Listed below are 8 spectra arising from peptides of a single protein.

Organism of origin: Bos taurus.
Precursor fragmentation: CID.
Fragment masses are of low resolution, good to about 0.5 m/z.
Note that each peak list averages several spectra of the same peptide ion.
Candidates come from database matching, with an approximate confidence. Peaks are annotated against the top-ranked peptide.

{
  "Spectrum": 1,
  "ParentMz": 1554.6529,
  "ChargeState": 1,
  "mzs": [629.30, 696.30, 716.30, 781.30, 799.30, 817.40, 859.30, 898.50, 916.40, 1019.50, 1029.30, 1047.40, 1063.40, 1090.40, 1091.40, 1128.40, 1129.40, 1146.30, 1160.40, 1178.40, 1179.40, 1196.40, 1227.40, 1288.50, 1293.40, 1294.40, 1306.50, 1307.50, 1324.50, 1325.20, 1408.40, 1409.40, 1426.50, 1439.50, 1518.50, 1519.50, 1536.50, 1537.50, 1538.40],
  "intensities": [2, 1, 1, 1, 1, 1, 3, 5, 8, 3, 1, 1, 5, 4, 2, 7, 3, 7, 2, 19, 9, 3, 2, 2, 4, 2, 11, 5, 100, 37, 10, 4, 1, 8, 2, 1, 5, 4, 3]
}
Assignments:
1090.40	y9
1091.40	y9 iso1
1128.40	b10-H2O
1129.40	b10-H2O iso1
1146.30	b10
1293.40	b11
1294.40	b11 iso1
1306.50	y11-H2O
1307.50	y11-H2O iso1
1324.50	y11
1408.40	b12
1409.40	b12 iso1
1439.50	y12
1536.50	precursor-H2O
Sequences that fit: {"DDPHAC[+57.0215]YSTVFDK": 0.99}

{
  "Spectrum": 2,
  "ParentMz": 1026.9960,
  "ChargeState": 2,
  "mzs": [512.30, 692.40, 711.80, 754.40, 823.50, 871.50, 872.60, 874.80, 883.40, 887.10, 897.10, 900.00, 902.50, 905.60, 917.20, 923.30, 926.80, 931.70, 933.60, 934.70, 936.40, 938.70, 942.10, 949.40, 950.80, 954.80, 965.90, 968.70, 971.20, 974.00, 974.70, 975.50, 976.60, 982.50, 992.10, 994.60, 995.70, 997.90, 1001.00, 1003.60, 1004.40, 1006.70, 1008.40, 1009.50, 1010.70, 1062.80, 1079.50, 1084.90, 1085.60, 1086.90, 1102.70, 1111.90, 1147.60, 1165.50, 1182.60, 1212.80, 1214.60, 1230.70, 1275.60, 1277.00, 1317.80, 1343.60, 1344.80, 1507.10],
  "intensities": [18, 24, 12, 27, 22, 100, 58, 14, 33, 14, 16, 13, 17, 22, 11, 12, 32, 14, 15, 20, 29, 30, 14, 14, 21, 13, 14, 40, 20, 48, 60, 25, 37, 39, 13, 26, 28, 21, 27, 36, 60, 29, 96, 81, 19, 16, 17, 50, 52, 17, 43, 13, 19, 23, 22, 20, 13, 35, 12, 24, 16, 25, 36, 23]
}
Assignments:
512.30	y4
692.40	b6-H2O
823.50	b7
871.50	y7
872.60	y7 iso1
933.60	b8-H2O
974.70	y8
1079.50	b9
1102.70	y9
1182.60	b10
1230.70	y10
1343.60	y11
Sequences that fit: {"IAFSQYLQQCPFDEHVK": 0.99}

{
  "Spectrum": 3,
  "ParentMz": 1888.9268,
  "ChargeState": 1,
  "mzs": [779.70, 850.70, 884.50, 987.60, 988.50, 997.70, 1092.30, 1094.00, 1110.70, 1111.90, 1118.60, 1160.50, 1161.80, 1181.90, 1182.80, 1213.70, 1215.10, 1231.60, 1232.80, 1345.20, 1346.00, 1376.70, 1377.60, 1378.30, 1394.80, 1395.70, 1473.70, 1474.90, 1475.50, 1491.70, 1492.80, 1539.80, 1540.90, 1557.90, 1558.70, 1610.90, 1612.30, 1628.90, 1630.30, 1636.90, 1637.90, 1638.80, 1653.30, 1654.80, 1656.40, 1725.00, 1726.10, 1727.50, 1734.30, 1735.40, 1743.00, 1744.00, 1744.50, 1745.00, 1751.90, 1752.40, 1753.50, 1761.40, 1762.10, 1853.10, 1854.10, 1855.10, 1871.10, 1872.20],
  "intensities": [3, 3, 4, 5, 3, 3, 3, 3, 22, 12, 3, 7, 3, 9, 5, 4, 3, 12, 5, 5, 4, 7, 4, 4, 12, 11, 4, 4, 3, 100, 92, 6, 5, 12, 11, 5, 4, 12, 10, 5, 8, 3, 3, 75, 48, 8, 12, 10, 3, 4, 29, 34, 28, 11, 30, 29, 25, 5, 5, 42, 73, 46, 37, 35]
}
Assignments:
987.60	b8-H2O
988.50	b8-H2O iso1
1110.70	y9
1181.90	y10
1182.80	y10 iso1
1213.70	b10-H2O
1231.60	b10
1394.80	b11
1395.70	b11 iso1
1491.70	y12
1492.80	y12 iso1
1539.80	b12-H2O
1540.90	b12-H2O iso1
1557.90	b12
1610.90	b13-H2O
1628.90	b13
1654.80	y13
1725.00	b14-H2O
1743.00	b14
1744.00	b14 iso1
1751.90	y14
1871.10	precursor-H2O
Sequences that fit: {"HPYFYAPELLYYANK": 0.99}

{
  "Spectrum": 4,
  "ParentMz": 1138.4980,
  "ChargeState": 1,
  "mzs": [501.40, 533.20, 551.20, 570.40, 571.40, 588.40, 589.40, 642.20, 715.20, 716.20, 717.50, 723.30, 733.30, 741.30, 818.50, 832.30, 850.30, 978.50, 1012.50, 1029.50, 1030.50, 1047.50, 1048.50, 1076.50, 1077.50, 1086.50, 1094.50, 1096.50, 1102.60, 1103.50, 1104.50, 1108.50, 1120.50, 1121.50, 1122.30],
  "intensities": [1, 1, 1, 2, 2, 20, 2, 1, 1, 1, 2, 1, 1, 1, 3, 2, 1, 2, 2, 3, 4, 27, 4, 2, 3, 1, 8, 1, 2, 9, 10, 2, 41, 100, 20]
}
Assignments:
588.40	y5
589.40	y5 iso1
818.50	y7
978.50	y8
1120.50	precursor-H2O
1121.50	precursor-NH3
Sequences that fit: {"C[+57.0215]C[+57.0215]TESLVNR": 0.99}

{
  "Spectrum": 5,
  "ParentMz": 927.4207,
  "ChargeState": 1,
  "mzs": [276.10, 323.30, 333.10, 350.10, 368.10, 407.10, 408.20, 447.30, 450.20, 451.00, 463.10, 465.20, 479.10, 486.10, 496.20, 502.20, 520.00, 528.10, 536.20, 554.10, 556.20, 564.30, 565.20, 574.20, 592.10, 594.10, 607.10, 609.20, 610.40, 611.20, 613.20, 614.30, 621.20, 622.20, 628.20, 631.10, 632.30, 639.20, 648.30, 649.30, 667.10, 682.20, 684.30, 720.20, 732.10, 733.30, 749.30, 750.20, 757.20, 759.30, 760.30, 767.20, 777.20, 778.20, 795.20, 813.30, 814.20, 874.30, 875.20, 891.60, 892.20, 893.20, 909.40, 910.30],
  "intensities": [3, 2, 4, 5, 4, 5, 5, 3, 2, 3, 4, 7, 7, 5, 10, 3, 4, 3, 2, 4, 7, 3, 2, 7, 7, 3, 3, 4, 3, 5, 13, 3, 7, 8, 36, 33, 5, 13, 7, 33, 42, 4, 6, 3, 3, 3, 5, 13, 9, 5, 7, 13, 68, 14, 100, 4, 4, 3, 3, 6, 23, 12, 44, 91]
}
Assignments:
628.20	y5
639.20	a6
649.30	b6-H2O
667.10	b6
757.20	y6
767.20	a7
777.20	b7-H2O
778.20	b7-H2O iso1
795.20	b7
909.40	precursor-H2O
910.30	precursor-NH3
Sequences that fit: {"LGEYGFQN": 0.99}

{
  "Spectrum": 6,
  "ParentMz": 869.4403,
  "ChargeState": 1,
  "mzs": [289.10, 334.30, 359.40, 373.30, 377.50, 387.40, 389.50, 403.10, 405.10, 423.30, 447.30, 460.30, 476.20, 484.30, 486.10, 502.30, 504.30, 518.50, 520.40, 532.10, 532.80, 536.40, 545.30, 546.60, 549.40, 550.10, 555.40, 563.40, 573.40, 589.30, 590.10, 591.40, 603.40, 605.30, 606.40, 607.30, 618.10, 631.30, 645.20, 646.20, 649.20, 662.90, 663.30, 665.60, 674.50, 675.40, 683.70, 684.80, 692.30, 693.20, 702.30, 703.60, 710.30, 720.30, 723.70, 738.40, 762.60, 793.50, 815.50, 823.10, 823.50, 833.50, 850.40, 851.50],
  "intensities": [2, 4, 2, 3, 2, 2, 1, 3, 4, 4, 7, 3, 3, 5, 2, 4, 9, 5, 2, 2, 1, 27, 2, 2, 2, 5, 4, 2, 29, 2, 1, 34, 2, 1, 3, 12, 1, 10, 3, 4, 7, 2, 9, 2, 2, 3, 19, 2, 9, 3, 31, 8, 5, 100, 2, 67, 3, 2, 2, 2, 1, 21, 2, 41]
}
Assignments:
504.30	b5
536.40	y5
573.40	b6-H2O
591.40	b6
720.30	b7-H2O
738.40	b7
851.50	precursor-H2O
Sequences that fit: {"DAFLGSFL": 0.99}

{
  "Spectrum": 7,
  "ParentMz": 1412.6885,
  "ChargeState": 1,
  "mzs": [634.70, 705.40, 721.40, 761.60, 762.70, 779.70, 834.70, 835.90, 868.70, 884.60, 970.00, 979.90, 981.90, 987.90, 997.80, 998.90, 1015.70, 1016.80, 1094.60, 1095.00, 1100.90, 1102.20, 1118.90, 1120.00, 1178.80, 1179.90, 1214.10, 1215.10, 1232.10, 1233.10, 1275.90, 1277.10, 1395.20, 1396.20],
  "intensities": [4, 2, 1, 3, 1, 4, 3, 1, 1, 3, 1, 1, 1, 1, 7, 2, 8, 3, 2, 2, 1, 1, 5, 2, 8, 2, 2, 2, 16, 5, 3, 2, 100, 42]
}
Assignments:
634.70	y5
761.60	b6-H2O
762.70	b6-H2O iso1
1015.70	y8
1016.80	y8 iso1
1178.80	y9
1179.90	y9 iso1
1232.10	b10
1233.10	b10 iso1
1275.90	y10
1277.10	y10 iso1
Sequences that fit: {"HPYFYAPELLY": 0.99}

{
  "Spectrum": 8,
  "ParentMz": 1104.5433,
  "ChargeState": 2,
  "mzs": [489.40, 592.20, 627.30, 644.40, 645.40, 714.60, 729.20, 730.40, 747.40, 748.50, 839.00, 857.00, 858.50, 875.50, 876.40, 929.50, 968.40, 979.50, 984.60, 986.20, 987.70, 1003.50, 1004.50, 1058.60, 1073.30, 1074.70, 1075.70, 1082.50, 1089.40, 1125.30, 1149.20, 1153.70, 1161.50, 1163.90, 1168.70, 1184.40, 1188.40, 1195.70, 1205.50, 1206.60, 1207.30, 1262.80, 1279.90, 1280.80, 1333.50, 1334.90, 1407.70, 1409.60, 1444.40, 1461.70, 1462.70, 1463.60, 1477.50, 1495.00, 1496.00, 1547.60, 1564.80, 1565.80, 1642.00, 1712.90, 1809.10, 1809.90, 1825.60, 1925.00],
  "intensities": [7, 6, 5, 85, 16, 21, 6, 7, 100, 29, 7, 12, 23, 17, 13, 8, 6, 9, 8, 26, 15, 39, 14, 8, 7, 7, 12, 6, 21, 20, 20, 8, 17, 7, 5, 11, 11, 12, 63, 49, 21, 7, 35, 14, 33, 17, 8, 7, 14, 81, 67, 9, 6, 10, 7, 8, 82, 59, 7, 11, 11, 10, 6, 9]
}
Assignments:
627.30	y5-NH3
644.40	y5
645.40	y5 iso1
714.60	b7
729.20	y6-H2O
730.40	y6-NH3
747.40	y6
748.50	y6 iso1
857.00	y14++
858.50	y7-NH3
875.50	y7
929.50	b9
1003.50	y8
1004.50	y8 iso1
1074.70	b10-H2O
1075.70	b10-NH3
1205.50	b11
1206.60	b11 iso1
1262.80	y10-NH3
1279.90	y10
1280.80	y10 iso1
1407.70	y11
1461.70	b13
1462.70	b13 iso1
1495.00	y12
1496.00	y12 iso1
1564.80	b14
1565.80	b14 iso1
1642.00	y13
1712.90	y14
1809.10	b16
1809.90	b16 iso1
Sequences that fit: {"GLVLIAFSQYLQQCPFDEH": 0.99}

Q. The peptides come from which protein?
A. Albumin (ALB, P02769).

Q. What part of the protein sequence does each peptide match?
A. GLVLIAFSQYLQQCPFDEH (45-63), IAFSQYLQQCPFDEHVK (49-65), HPYFYAPELLY (169-179), HPYFYAPELLYYANK (169-183), DAFLGSFL (347-354), DDPHACYSTVFDK (387-399), LGEYGFQN (421-428), CCTESLVNR (499-507).

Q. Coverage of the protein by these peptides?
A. The sequence coverage is 74 of 607 residues, equal to 12%.